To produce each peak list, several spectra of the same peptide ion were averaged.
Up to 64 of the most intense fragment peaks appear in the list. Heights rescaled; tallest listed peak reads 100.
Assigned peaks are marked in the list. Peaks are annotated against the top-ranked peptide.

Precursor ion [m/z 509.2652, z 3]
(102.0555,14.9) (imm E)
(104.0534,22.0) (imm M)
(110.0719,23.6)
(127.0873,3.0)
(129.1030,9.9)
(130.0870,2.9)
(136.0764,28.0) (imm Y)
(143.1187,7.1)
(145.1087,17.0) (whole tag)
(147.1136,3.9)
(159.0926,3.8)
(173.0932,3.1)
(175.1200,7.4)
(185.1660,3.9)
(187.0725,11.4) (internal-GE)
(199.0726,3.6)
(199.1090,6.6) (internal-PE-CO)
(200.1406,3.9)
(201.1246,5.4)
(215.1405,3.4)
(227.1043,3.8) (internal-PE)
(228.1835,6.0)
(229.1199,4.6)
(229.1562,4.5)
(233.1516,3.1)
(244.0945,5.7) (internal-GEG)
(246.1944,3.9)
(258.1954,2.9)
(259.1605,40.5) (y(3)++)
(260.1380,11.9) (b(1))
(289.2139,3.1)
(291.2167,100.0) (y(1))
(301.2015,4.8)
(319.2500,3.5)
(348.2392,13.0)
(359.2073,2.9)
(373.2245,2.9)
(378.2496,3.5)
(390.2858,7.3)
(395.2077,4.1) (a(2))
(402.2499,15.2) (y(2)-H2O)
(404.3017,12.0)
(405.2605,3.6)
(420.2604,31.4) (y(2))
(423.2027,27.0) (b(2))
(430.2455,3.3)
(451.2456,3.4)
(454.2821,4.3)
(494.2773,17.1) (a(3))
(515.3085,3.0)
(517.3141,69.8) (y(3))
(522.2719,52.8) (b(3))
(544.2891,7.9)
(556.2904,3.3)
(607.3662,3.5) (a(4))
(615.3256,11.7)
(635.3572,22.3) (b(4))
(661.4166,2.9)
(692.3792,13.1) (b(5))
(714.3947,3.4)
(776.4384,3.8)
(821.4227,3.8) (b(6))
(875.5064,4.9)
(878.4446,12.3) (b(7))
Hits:
1. (itraq4)-DYVLGEGMPEK(itraq4) (0.99)
PTMs: an iTRAQ 4-plex tag on the N-terminus and an iTRAQ 4-plex tag on K11; Explained intensity: 71%; Cleavages seen: 10 of 10; Stretches of unproven order: none

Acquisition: Sample organism: Plasmodium falciparum. Note that fragmentation was by HCD.